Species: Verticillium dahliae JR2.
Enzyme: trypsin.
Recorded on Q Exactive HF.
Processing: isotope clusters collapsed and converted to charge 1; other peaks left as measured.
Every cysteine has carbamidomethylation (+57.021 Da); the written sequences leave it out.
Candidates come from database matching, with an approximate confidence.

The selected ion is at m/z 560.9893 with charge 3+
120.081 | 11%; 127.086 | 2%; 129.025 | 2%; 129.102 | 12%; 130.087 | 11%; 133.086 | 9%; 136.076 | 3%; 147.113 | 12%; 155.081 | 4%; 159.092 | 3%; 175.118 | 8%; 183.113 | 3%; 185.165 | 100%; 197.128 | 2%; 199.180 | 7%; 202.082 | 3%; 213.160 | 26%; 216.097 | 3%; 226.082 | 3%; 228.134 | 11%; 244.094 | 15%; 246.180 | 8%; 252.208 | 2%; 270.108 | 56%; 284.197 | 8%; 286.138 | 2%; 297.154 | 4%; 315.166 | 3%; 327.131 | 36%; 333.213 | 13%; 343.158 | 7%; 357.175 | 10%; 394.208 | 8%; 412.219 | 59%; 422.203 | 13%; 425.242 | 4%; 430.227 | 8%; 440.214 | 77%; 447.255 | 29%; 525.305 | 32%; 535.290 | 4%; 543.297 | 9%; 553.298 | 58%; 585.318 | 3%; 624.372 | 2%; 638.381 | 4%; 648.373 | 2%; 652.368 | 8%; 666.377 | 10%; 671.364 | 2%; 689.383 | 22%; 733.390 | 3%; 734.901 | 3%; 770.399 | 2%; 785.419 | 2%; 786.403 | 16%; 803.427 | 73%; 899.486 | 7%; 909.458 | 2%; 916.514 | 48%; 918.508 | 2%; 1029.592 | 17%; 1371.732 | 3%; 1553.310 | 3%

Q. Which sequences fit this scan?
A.
* LVPGDGLILNELNSVK: almost certain, 99%

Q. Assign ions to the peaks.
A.
ion	m/z
a2	185.17
int. PGDGL	440.21
y7	803.43
int. PGDGLI	553.30
int. PGD	270.11
y8	916.51
int. PGDG	327.13
y4	447.26
b2	213.16
y6	689.38
y9	1029.59
y7-NH3	786.40
int. NE	244.09
y3	333.21
y1-H2O	129.10
y1	147.11
y1-NH3	130.09
int. LN	228.13
int. LNE	357.18
int. GLI	284.20
y2	246.18
y4-NH3	430.23
b7	652.37
y8-NH3	899.49
int. PG	155.08
int. LNS-H2O	297.15
int. LNS	315.17
int. NS	202.08
y14++	734.90
int. NE-H2O	226.08
int. NE-CO	216.10
y13	1371.73
a7	624.37
y7-H2O	785.42
int. VP	197.13
y6-H2O	671.36
int. PG-CO	127.09
int. DGL	286.14

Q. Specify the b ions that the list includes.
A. b2 and b7.

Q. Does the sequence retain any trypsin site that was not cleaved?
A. Zero.

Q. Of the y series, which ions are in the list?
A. y1, y2, y3, y4, y6, y7, y8, y9, y13 and y14.